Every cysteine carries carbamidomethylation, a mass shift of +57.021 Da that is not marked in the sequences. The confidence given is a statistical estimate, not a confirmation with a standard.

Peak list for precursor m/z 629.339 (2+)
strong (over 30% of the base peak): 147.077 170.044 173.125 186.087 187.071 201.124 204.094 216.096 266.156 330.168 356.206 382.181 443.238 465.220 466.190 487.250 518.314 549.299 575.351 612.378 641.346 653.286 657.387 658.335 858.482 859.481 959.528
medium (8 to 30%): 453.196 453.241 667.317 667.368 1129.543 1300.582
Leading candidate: SLELLTNPSVGQ [99%]
Mods: none
Formula: C54H92N14O20
Calculated monoisotopic mass: 1256.6612 Da
Intensity explained: 39%
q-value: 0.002
Protein: Protein HOMOLOG OF MAMMALIAN LYST-INTERACTING PROTEIN 5 (LOC101515394, A0A1S2XM45)
Residues: 451-462
Organism: Cicer arietinum
What each peak is: 204.094 = y2; 487.250 = y5; 173.125 = a2; 187.071 = y2-NH3; 330.168 = b3; 201.124 = b2; 147.077 = y1; 186.087 = y2-H2O; 657.387 = b6

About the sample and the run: The sample is from Cicer arietinum. Phosphoproteome study of chickpea seeds across three sequential developmental phases (nutrient synthesis, accumulation and utilization), spanning the photoheterotrophic developing seed to mature and germinating seeds. TiO2-enriched phosphopeptides from each phase were analysed in triplicate. The protease used was trypsin. The spectra were recorded on TripleTOF 6600.